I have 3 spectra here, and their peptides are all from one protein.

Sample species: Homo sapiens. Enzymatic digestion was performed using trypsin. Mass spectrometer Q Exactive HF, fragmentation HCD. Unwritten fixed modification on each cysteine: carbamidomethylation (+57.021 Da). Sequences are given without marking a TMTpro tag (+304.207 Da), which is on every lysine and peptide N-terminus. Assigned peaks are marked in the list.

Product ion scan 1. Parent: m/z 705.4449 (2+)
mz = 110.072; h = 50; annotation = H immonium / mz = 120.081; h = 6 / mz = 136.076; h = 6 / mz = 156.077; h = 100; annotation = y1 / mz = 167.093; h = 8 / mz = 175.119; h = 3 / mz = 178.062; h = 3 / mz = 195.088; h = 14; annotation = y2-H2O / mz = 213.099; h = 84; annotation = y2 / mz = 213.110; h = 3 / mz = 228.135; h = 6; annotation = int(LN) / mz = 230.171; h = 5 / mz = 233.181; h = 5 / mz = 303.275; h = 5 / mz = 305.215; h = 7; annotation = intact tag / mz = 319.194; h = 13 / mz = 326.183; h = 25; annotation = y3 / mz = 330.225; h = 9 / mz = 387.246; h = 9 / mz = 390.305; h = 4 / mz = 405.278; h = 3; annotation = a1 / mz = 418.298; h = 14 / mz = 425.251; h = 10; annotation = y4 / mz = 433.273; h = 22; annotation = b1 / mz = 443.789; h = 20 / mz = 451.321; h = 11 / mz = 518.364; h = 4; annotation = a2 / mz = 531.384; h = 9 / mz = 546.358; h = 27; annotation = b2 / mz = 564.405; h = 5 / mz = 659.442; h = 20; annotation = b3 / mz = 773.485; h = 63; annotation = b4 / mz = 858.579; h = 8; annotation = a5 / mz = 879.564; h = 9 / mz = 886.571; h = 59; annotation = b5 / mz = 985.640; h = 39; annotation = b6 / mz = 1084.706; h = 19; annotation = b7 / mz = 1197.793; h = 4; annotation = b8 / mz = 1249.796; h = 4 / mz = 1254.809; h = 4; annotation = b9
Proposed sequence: QLLNLVVIGH, 0.99

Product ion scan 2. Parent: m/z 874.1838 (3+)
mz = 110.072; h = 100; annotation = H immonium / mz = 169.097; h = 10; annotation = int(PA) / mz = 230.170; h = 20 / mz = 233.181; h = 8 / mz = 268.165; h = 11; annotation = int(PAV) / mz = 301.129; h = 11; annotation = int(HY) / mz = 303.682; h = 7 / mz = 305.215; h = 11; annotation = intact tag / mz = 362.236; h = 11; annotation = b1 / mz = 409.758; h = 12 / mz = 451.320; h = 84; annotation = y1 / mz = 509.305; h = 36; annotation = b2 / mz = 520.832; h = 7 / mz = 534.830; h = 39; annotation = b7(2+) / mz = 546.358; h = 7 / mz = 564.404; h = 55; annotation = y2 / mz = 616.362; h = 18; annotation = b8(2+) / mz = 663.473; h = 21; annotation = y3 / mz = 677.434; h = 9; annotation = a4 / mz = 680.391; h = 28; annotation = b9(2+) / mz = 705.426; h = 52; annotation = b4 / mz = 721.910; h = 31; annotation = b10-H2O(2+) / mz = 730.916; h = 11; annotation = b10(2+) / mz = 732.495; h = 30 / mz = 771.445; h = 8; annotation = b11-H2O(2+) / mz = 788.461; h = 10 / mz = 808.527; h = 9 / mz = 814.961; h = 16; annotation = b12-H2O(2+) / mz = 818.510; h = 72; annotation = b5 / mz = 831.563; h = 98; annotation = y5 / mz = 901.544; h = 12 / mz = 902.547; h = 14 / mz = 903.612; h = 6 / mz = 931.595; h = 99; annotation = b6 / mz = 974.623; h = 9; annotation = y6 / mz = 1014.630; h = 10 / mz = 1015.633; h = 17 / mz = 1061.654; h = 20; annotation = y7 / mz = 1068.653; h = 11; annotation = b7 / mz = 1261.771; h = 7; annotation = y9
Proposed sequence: GFPVLLHYQTVSE[Methyl]PAVIK, 0.90

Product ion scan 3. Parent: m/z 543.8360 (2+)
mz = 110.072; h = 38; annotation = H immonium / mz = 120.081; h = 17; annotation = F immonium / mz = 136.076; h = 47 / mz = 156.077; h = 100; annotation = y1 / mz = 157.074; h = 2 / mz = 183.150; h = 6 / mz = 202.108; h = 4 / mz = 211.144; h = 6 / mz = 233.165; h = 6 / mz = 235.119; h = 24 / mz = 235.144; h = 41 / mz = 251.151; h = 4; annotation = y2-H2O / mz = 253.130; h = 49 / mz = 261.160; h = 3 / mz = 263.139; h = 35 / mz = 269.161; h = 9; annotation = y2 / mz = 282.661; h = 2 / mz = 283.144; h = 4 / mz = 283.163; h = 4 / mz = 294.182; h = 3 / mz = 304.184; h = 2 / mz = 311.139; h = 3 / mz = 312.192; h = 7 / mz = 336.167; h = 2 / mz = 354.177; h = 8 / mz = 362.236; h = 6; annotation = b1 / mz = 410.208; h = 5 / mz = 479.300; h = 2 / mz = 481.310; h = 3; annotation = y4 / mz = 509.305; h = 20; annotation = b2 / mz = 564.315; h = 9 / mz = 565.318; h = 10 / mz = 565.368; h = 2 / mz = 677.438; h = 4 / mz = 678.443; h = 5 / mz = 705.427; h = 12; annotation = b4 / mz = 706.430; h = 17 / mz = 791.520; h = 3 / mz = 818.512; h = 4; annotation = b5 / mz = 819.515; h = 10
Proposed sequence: GFPVLLH, 0.99

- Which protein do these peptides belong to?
  HBS1-like protein (HBS1L, Q9Y450).

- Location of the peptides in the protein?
  QLLNLVVIGH (259-268), GFPVLLH (597-603), GFPVLLHYQTVSEPAVIK (597-614).

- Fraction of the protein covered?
  Of 684 residues, they cover 28 (4%).